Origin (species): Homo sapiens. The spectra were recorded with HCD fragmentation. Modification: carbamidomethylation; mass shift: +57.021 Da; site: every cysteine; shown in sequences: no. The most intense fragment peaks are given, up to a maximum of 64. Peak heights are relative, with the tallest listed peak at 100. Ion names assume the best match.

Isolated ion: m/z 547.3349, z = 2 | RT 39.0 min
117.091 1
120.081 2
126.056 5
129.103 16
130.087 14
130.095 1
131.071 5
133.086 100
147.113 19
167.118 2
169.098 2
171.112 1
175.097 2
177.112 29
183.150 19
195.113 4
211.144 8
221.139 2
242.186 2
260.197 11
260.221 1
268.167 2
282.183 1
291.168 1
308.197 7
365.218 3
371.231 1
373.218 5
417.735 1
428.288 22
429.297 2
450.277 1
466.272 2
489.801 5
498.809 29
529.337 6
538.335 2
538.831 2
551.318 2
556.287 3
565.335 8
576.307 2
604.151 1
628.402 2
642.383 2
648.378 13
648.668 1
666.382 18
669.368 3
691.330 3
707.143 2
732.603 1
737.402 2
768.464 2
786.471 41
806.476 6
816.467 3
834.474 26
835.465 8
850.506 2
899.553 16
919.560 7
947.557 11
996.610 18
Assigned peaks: y1 = 147.113; y2 = 260.197; y4 = 428.288; y5 = 529.337; y6 = 628.402; y8 = 786.471; y9 = 899.553; y9++ = 450.277; y10 = 996.610; y10++ = 498.809; b2 = 195.113; b3 = 308.197; b4 = 365.218; b5 = 466.272; b6 = 565.335; b7 = 666.382; b9 = 834.474; b10 = 947.557; y1-H2O = 129.103; y1-NH3 = 130.087; y2-H2O = 242.186; y8-H2O = 768.464; y10-H2O++ = 489.801; b7-H2O = 648.378; b9-H2O = 816.467; a2 = 167.118; a9 = 806.476; a10 = 919.560; parent-H2O++ = 538.335; int. PA = 169.098; int. IG = 171.112; int. PI-CO = 183.150; int. PI = 211.144; int. PIG = 268.167; int. PAL = 282.183; int. IGTV = 371.231
Peptide candidates:
1. PPIGTVTPALK [0.99]
Precursor mass error: +0.9 ppm
Matched intensity: 65%
Cleavages seen: 9 of 10
Protein's organism: Homo sapiens
Measured neutral mass: 1092.655 Da
Residues whose order the peaks leave open: P8-A9